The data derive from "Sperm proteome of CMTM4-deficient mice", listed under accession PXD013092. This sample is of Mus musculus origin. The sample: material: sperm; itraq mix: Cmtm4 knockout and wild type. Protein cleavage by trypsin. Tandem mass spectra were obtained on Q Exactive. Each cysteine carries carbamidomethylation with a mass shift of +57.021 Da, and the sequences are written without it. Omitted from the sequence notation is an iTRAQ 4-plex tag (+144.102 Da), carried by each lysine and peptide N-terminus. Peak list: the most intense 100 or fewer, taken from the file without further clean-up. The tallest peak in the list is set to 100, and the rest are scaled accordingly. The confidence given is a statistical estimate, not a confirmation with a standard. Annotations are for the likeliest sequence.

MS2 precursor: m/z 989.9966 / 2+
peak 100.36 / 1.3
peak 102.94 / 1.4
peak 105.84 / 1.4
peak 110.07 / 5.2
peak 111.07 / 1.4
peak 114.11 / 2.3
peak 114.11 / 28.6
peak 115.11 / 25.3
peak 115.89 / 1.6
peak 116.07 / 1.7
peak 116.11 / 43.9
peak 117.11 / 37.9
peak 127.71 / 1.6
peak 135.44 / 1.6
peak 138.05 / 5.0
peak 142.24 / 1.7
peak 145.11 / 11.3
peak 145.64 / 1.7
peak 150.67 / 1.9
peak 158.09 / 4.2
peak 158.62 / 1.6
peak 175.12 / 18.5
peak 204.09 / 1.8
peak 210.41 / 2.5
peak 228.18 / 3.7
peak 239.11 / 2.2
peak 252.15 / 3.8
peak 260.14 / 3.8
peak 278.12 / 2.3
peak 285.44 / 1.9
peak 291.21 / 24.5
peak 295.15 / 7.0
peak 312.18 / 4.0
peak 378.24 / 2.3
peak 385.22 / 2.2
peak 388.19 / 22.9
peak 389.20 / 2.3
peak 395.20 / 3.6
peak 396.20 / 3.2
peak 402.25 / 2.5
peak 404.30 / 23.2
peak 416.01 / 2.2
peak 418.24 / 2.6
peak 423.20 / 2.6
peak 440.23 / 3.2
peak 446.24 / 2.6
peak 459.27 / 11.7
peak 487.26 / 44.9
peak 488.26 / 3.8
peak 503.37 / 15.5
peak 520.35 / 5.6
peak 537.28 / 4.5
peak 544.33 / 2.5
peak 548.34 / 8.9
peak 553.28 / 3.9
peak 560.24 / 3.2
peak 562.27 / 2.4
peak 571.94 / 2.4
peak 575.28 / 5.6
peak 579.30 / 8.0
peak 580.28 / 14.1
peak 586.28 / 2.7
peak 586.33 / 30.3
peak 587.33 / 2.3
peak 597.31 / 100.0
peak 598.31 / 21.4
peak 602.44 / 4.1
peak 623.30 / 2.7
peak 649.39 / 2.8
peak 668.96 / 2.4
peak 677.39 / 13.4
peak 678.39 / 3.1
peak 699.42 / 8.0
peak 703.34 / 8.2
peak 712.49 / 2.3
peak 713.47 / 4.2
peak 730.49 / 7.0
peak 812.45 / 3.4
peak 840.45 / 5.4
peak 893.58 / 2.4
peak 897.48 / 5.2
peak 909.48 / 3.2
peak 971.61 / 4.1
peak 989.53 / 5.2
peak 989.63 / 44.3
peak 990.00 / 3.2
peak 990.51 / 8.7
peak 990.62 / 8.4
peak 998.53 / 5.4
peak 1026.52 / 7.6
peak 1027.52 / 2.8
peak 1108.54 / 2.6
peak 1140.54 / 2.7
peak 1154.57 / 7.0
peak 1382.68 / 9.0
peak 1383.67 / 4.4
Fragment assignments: 110.07 H immonium; 111.07 H immonium 13C; 114.11 tag reporter; 114.11 tag reporter; 115.11 tag reporter; 116.11 tag reporter; 117.11 tag reporter; 145.11 intact tag; 158.09 y1-NH3; 175.12 y1; 239.11 TH internal; 295.15 y2-NH3; 312.18 y2; 396.20 y3-NH3; 402.25 KE internal; 423.20 PSTH internal; 520.35 a2; 548.34 b2; 579.30 y5-H2O; 580.28 y5-NH3; 597.31 y5; 598.31 y5 13C; 649.39 a3; 677.39 b3; 678.39 b3 13C; 812.45 a4; 840.45 b4; 897.48 b5; 990.00 precursor^2; 998.53 a6; 1026.52 b6; 1027.52 b6 13C; 1154.57 b7; 1382.68 b9; 1383.67 b9 13C
Ranked matches:
1. MKEYGEQIDPSTHR 0.99
Theoretical neutral mass: 1977.9822 Da; Organism: Mus musculus; Measured neutral mass: 1977.979 Da; Stretches of unproven order: M1-K2, I8-D9, P10-T12